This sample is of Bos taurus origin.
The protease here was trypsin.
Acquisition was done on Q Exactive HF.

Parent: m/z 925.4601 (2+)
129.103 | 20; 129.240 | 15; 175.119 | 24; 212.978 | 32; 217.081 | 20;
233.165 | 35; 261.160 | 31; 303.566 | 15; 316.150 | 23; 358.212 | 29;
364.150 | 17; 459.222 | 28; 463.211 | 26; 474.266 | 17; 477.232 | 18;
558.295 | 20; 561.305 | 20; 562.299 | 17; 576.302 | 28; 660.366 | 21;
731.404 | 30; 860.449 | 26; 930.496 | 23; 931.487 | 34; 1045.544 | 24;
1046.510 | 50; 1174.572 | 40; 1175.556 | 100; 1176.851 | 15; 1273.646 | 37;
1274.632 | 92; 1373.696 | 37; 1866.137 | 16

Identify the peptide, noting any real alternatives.
IFSEVVEDAEAVSAVQ[Deamidated]R, 95%

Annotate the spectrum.
y1: 175.119
y4: 474.266
y5: 561.305
y6: 660.366
y7: 731.404
y8: 860.449
y9: 931.487
y10: 1046.510
y11: 1175.556
y12: 1274.632
y13: 1373.696
b2: 261.160
b4: 477.232
b5: 576.302
b4-H2O: 459.222
b5-H2O: 558.295
a2: 233.165
internal SE: 217.081
internal SEV: 316.150
internal FSE: 364.150

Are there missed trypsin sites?
Count: 0.

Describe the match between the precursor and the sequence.
Expected m/z 925.4625; deviation -2.6 ppm.

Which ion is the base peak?
At m/z 1175.556 the ion is y11, which denotes the last 11 residues (EDAEAVSAVQR), charge 1+.

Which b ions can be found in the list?
b2, b4 and b5.